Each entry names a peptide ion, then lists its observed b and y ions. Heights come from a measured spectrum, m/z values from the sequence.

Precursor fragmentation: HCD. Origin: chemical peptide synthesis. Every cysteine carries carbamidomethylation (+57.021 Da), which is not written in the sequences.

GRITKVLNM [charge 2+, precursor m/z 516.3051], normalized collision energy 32
150.0583	20	y1
214.1299	7	b2
264.1013	63	y2
327.2139	3	b3
328.2161	9	b6^2
377.1853	11	y3
384.7581	34	b7^2
428.2616	23	b4
441.7796	16	b8^2
556.3566	48	b5
655.4250	69	b6
705.3964	4	y6
768.5090	100	b7
882.5519	9	b8

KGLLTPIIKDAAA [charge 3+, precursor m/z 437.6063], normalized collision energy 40
161.0921	26	y2
186.1237	11	b2
299.2078	60	b3
305.6998	4	b6^2
347.1561	3	y4
399.7396	6	y8^2
412.2918	91	b4
475.2511	53	y5
513.3395	100	b5
540.3448	4	b10^2
588.3351	46	y6
610.3923	16	b6
701.4192	9	y7
723.4763	24	b7
798.4720	3	y8
836.5604	10	b8

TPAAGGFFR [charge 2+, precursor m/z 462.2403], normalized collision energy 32
175.1190	9	y1
199.1077	24	b2
270.1448	18	b3
322.1874	2	y2
341.1819	4	b4
411.7165	46	y8^2
469.2558	2	y3
526.2772	9	y4
583.2987	59	y5
654.3358	86	y6
725.3729	100	y7
822.4257	10	y8

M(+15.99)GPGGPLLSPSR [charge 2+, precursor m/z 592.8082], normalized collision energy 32
175.1190	4	y1
205.0641	21	b2
262.1510	2	y2
302.1169	6	b3
359.1384	8	b4
359.2037	34	y3
385.2320	13	y7^2
413.7427	4	y8^2
416.1598	15	b5
446.2358	77	y4
490.7798	100	y10^2
519.2905	14	y11^2
559.3198	34	y5
626.2966	4	b7
672.4039	9	y6
739.3807	3	b8
769.4567	81	y7
826.4781	44	y8
883.4996	41	y9
980.5524	45	y10
1037.5739	21	y11

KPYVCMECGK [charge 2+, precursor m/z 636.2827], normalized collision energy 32
147.1128	18	y1
204.1343	24	y2
226.1550	31	b2
364.1649	44	y3
389.2183	9	b3
392.6430	2	y6^2
488.2867	13	b4
493.2075	18	y4
523.7088	2	y8^2
563.2299	2	b9^2
572.2352	65	y9^2
624.2480	19	y5
648.3174	5	b5
779.3578	6	b6
784.2786	67	y6
883.3470	62	y7
908.4005	14	b7
1046.4104	63	y8
1068.4312	7	b8
1125.4526	8	b9
1143.4631	100	y9

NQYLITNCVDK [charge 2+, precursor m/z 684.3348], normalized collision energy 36
147.1128	7	y1
243.1088	100	b2
262.1397	19	y2
361.2082	13	y3
406.1721	55	b3
519.2562	5	b4
521.2388	27	y4
635.2817	27	y5
736.3294	64	y6
849.4135	48	y7
962.4976	33	y8
1125.5609	22	y9

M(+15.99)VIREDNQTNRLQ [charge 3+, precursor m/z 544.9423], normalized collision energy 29
147.0764	24	y1
247.1111	23	b2
258.6518	2	b4^2
260.1605	6	y2
316.1797	4	y5^2
323.1731	2	b5^2
360.1952	7	b3
380.2090	2	y6^2
380.6866	5	b6^2
416.2616	8	y3
437.7080	16	b7^2
501.7373	10	b8^2
516.2963	2	b4
530.3045	64	y4
552.2611	3	b9^2
631.3522	85	y5
637.3158	20	y10^2
645.3389	6	b5
687.3331	10	b11^2
693.8578	100	y11^2
743.3920	26	y12^2
743.8752	21	b12^2
759.4108	11	y6
760.3658	12	b6
873.4537	7	y7
874.4088	18	b7
1002.4673	4	b8
1117.5232	2	y9

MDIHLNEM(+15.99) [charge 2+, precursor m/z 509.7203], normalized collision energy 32
166.0532	100	y1
247.0747	21	b2
295.0958	10	y2
409.1388	5	y3
497.2177	30	b4
522.2228	4	y4
610.3018	17	b5
659.2817	6	y5
724.3447	16	b6
772.3658	8	y6
853.3873	24	b7
887.3928	13	y7

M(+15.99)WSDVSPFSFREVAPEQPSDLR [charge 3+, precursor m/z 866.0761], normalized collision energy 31
175.1190	12	y1
288.2030	49	y2
334.1220	33	b2
421.1540	6	b3
471.2380	6	y8^2
536.1810	14	b4
587.3148	7	y5
635.2494	5	b5
715.3734	7	y6
772.3968	4	y13^2
815.9128	5	y14^2
844.4159	7	y7
937.9734	45	y16^2
941.4687	18	y8
981.4894	68	y17^2
1012.5058	12	y9
1031.0237	31	y18^2
1088.5371	31	y19^2
1132.0531	100	y20^2
1225.0928	10	y21^2

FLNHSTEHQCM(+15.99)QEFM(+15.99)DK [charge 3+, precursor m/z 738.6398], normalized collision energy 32
147.1128	66	y1
261.1598	100	b2
262.1397	86	y2
375.2027	32	b3
409.1751	63	y3
480.6937	3	y7^2
483.7250	53	b8^2
512.2616	27	b4
547.7543	63	b9^2
556.2436	71	y4
560.7090	5	y8^2
599.2936	22	b5
624.7383	10	y9^2
627.7697	39	b10^2
685.2861	41	y5
693.2678	34	y10^2
701.2874	20	b11^2
757.7891	7	y11^2
765.3167	25	b12^2
808.3129	15	y12^2
813.3447	29	y6
829.3839	63	b7
829.8380	58	b13^2
851.8289	59	y13^2
903.3721	20	b14^2
920.3584	34	y14^2
960.3801	27	y7
966.4428	54	b8
977.3798	37	y15^2
1034.4033	7	b16^2
1094.5013	14	b9
1120.4108	36	y8
1248.4694	12	y9
1254.5320	5	b10